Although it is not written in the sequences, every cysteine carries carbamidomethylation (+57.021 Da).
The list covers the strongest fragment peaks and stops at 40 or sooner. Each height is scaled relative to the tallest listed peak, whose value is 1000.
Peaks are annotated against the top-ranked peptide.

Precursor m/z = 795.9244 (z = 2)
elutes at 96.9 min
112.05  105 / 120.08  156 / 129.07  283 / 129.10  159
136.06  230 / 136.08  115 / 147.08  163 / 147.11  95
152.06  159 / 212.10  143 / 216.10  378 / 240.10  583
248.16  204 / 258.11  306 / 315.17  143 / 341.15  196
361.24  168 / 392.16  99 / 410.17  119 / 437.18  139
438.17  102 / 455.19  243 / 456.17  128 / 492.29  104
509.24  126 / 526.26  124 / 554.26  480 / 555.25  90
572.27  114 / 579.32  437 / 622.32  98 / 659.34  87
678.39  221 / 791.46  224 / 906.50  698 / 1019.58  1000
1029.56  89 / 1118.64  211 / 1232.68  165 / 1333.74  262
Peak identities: 1019.58 y9, 906.50 y8, 240.10 b2-H2O, 554.26 b5-H2O, 579.32 y5, 216.10 internal TN, 258.11 b2, 1333.74 y12, 455.19 b4-H2O, 791.46 y7, 678.39 y6, 1118.64 y10, 248.16 y2, 341.15 b3-H2O, 361.24 y3, 1232.68 y11, 129.10 y1-H2O, 315.17 internal TNV, 456.17 b4-NH3, 572.27 b5, 492.29 y4, 147.11 y1
First choice: EQTNVIDLVSMLTK 99%
Theoretical neutral mass: 1589.8335 Da | Cleavages seen: 12 of 13 | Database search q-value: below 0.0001 | Taxon: Ectocarpus siliculosus | Precursor neutral mass: 1589.834 Da

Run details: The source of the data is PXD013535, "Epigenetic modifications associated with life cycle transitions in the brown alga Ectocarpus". The sample analysed here came from Ectocarpus siliculosus. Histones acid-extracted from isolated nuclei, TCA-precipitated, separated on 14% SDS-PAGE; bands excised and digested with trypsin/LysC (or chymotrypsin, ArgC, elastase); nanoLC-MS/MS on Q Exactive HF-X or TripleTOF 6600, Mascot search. Digest: trypsin. The peptide ions were fragmented by HCD; the mass spectrometer was Q Exactive HF-X.